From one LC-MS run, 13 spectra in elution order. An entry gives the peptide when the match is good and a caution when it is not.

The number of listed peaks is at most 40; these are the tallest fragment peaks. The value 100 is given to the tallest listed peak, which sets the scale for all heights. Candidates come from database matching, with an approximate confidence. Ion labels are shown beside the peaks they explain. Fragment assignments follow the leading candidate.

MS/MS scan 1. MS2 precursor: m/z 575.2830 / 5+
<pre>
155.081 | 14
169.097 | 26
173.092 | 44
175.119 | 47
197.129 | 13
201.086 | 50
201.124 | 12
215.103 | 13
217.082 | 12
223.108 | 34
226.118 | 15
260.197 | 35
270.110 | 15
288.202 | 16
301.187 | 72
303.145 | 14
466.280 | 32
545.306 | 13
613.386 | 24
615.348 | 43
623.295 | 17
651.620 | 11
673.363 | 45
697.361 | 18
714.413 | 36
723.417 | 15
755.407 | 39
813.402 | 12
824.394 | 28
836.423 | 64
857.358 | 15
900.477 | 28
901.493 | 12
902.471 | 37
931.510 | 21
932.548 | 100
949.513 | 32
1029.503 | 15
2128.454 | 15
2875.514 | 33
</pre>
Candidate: unknown

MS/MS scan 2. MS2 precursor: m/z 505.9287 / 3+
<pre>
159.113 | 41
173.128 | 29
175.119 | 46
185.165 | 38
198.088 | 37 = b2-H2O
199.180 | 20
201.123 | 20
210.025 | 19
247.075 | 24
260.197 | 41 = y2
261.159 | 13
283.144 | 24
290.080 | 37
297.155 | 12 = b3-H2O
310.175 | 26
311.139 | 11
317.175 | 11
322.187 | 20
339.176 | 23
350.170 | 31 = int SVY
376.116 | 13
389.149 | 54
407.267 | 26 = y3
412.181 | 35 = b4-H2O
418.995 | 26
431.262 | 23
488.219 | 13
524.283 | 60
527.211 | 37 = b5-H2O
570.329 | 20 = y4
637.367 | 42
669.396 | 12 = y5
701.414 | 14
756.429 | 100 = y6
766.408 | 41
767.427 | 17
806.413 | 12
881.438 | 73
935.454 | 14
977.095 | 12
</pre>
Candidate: QSVDDSKSVYFLK
Confidence in the match: 90%
Next best: n/a
Calculated monoisotopic mass: 1514.7617 Da; Backbone bonds with an ion: 5 of 12; Order not shown by the fragments: Q1-K7, L12-K13

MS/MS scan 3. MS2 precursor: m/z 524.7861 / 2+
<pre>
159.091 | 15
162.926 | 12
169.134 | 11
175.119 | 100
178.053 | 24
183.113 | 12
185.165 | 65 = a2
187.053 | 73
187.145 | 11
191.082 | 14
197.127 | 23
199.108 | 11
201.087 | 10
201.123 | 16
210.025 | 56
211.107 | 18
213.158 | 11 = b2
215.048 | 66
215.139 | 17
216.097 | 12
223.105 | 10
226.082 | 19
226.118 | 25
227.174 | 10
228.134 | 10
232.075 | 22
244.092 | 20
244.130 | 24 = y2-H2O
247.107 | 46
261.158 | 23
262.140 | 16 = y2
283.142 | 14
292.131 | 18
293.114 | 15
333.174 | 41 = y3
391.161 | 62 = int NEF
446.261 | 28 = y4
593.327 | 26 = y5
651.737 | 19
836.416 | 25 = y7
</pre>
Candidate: VLNEFLADK
Confidence in the match: 85%
Next best: n/a
Calculated monoisotopic mass: 1047.5601 Da; Backbone bonds with an ion: 5 of 8; Order not shown by the fragments: V1-L2, N3-E4, D8-K9

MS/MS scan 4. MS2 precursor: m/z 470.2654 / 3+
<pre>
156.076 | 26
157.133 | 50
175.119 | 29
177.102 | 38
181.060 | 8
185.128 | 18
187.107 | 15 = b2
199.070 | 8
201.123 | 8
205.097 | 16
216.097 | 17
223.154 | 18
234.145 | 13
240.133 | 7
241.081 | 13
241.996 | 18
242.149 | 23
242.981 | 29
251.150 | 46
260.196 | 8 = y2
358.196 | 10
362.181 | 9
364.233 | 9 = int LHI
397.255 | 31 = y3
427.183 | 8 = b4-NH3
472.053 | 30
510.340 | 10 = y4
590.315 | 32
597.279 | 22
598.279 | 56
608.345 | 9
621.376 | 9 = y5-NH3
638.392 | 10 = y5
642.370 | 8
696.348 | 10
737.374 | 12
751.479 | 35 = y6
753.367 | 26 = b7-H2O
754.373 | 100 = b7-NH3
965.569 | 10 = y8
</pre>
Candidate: VSQEDVLQLHIK
Confidence in the match: 50%
Next best: VSQEDVLQLHLK, probability 50%
The I/L forms fit the peaks equally well.

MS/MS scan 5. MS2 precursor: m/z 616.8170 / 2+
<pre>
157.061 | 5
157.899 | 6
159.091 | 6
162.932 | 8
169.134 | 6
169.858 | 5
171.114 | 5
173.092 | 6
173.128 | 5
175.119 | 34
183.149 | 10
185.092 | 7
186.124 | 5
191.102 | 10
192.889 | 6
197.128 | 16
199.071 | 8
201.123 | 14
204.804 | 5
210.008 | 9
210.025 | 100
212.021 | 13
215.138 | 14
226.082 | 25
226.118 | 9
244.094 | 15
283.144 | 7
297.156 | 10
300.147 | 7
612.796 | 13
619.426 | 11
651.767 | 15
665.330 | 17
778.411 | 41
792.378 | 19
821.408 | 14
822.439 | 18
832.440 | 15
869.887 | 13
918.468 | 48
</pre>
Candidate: unknown

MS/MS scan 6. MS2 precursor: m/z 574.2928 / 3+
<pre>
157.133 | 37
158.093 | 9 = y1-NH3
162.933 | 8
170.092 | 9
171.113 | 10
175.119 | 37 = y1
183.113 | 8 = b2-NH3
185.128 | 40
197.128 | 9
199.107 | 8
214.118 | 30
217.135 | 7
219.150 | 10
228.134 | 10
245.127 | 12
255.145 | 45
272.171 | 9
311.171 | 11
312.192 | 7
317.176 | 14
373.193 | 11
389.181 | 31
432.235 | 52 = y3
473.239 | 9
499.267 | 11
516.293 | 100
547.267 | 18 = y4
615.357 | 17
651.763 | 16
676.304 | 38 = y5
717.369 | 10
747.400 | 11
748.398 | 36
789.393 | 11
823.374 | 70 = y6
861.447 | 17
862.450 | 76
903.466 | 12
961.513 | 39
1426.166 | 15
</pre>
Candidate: AKLNTQEIFEDWAR
Confidence in the match: 90%
Next best: n/a
Calculated monoisotopic mass: 1719.8580 Da; Backbone bonds with an ion: 5 of 13; Order not shown by the fragments: A1-I8, W12-A13

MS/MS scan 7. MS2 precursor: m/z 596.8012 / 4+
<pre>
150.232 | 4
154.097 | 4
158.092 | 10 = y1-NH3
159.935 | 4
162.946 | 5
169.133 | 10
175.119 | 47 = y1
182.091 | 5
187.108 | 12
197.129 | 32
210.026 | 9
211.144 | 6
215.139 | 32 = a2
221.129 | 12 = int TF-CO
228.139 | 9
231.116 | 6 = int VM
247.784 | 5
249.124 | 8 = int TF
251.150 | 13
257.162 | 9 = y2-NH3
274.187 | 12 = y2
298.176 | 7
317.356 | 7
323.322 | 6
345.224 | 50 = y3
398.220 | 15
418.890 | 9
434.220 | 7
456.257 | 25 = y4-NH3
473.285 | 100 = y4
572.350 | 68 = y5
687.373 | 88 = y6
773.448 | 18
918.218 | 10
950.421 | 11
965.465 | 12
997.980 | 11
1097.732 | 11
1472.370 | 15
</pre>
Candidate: EIKDDKM[Oxidation]VMTLTFEDVQAVR
Confidence in the match: 45%
Next best: EIKDDKMVM[Oxidation]TLTFEDVQAVR, probability 45%
These differ only in where the modification sits.

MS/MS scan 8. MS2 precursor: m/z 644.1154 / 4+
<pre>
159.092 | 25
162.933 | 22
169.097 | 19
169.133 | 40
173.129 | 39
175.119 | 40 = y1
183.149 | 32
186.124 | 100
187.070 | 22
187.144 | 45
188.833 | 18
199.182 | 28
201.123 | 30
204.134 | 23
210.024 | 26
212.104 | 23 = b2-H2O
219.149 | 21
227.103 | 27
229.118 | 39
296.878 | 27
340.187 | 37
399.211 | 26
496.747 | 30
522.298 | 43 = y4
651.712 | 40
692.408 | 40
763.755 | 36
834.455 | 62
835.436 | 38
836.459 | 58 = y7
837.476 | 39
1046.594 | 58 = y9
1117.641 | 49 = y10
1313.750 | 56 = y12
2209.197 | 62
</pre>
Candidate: QTLAFVEIEKTPVAPIKADYLAR
Confidence in the match: 90%
Next best: n/a
Calculated monoisotopic mass: 2572.4265 Da; Backbone bonds with an ion: 6 of 22; Order not shown by the fragments: Q1-T11, P12-V13, P15-I16, K17-D19, Y20-A22

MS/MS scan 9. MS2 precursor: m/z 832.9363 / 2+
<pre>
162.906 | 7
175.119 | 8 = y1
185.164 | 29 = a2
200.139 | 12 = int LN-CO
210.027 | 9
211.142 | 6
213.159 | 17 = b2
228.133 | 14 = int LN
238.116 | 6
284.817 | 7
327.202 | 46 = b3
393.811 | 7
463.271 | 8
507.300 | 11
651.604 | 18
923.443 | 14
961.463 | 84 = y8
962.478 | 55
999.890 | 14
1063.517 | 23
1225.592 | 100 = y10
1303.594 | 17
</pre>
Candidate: VLNLYTPVNAFEER
Confidence in the match: 85%
Next best: n/a
Calculated monoisotopic mass: 1663.8570 Da; Backbone bonds with an ion: 5 of 13; Order not shown by the fragments: V1-L2, Y5-T6, P7-E13

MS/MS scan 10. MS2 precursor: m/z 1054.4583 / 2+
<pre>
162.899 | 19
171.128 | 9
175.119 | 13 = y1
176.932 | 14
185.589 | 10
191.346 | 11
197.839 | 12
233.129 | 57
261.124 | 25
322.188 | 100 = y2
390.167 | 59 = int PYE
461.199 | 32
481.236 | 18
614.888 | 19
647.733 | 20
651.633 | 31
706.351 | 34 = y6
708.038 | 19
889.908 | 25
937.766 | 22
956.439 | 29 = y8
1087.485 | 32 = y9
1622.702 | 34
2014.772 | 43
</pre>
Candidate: DSVPYEAQMMSYPTADFR
Confidence in the match: 90%
Next best: n/a
Calculated monoisotopic mass: 2106.9027 Da; Backbone bonds with an ion: 5 of 17; Order not shown by the fragments: D1-M9, S11-Y12, P13-D16

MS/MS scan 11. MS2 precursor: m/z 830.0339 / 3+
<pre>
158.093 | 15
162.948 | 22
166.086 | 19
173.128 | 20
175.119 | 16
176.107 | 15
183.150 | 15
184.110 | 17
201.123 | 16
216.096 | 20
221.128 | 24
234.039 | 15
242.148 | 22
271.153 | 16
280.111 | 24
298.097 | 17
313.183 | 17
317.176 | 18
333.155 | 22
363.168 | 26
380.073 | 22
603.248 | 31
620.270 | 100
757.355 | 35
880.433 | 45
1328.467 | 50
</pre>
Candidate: no peptide assigned

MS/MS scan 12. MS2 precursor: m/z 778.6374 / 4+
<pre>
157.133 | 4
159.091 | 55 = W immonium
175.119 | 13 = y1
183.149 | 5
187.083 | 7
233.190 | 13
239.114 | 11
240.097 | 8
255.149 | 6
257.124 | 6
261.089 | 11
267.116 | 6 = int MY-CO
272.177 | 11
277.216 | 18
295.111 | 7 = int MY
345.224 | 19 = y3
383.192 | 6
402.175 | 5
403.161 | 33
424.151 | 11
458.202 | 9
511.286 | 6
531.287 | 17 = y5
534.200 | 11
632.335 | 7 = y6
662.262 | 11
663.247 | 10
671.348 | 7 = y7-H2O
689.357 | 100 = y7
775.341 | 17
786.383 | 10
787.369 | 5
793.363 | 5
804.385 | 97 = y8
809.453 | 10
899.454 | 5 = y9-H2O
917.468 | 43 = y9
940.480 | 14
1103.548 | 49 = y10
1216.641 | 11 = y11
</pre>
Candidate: QMYLELPQGDKVQAMYIWIDGTGEGLR
Confidence in the match: 90%
Next best: n/a
Calculated monoisotopic mass: 3110.5205 Da; Backbone bonds with an ion: 9 of 26; Order not shown by the fragments: Q1-Y16, G23-E24, G25-L26

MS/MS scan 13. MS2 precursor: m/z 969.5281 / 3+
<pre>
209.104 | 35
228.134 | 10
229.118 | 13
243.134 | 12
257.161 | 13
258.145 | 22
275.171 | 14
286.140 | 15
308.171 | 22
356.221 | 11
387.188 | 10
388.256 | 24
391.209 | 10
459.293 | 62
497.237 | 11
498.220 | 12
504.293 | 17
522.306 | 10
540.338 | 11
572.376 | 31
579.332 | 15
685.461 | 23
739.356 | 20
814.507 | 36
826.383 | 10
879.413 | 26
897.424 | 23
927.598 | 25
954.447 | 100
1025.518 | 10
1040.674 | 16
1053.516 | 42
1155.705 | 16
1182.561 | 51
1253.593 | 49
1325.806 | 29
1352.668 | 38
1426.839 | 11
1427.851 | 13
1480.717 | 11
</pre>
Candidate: unknown

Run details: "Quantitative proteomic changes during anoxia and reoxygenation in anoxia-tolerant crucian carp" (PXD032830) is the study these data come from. The study asks how the proteome of the anoxia-tolerant crucian carp responds to anoxia and reoxygenation. Brain, heart and liver from fish kept in normoxia, five days of anoxia, or five days of anoxia plus one day of reoxygenation (six fish per group) were analysed by label-free proteomics. Sample details: organism: Carassius carassius. Cleavage enzyme: trypsin. Measurements were performed with Q Exactive as the instrument.